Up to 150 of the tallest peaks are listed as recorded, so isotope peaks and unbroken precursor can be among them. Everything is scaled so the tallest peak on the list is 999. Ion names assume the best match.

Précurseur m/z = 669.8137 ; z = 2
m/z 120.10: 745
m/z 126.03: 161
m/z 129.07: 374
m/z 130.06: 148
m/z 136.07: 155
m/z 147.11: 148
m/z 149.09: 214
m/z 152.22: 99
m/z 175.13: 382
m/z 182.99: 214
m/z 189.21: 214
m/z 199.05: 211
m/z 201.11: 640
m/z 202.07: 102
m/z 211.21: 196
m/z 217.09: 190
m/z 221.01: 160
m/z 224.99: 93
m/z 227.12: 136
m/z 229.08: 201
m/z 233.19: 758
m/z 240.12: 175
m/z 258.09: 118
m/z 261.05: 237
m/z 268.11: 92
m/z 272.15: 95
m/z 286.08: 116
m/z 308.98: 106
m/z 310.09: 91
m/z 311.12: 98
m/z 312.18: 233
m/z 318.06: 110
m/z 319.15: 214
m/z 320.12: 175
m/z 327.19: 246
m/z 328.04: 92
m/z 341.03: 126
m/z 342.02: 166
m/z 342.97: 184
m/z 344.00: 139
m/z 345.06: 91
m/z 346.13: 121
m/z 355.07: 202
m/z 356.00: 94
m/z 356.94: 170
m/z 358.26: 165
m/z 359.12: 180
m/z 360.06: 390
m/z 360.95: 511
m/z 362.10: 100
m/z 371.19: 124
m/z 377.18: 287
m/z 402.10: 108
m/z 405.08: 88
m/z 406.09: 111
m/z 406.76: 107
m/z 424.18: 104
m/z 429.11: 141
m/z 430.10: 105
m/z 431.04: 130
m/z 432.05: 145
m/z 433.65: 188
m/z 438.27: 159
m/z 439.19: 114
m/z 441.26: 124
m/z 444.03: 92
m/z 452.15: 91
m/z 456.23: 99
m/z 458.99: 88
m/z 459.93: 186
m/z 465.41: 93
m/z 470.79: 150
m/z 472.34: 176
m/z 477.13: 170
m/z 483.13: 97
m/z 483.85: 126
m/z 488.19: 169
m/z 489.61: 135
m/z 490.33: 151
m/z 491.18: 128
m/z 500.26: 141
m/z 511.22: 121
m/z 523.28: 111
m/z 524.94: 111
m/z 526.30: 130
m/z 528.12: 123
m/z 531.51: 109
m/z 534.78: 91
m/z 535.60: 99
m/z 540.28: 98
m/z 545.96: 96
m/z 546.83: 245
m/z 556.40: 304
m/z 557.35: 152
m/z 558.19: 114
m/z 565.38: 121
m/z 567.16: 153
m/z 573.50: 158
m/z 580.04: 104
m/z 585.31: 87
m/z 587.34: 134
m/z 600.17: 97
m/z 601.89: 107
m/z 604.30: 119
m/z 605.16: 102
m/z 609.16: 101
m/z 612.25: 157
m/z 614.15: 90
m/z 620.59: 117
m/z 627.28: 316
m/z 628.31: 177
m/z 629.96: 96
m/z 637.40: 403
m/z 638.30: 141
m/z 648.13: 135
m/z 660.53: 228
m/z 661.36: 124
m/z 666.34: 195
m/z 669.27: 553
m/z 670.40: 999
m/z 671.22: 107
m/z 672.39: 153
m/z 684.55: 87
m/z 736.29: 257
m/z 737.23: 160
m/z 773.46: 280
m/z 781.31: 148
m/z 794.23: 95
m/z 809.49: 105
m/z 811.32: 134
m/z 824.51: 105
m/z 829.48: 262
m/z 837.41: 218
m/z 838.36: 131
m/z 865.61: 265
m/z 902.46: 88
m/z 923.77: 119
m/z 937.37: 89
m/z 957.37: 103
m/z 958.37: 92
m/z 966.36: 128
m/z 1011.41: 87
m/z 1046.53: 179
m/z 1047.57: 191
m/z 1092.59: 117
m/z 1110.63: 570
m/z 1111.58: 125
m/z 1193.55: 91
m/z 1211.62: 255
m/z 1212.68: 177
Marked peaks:
ion	m/z
y1	175.13
a2	201.11
b2-H2O	211.21
b2	229.08
a3	258.09
b3-H2O	268.11
y2-H2O	272.15
b3	286.08
b4-H2O	355.07
y3	377.18
y4	490.33
b6-H2O	585.31
y5	637.40
y5 isotope	638.30
precursor-H2O²⁺	660.53
y6	736.29
y6 isotope	737.23
y7	837.41
y7 isotope	838.36
y10	1110.63
y10 isotope	1111.58
Putative peptide: EVGSETVM[+15.9949]LSDR
Confidence: high
Alternative assignments: none
Chemical formula: C53H91N15O23S | Monoisotopic mass: 1337.6133 Da | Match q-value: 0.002 | Organism: Ruminiclostridium cellulolyticum | Observed mass: 1337.613 Da | Order taken from the database: E1-V2, S4-E5, S10-D11

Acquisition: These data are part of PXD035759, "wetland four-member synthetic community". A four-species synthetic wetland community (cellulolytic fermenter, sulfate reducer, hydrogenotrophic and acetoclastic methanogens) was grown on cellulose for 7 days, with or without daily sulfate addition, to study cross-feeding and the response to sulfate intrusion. The sample: organism: Ruminiclostridium cellulolyticum + Desulfovibrio vulgaris + Methanospirillum hungatei + Methanosaeta concilii; strain: H10 + Hildenborough + JF-1 + GP6; material: cells (quad-culture cell pellet); medium: modified VM medium with 10 g/L cellulose. Proteolytic enzyme: trypsin. MS instrument: LTQ Orbitrap Elite | fragmentation: HCD. Fragment tolerance: 0.5 m/z.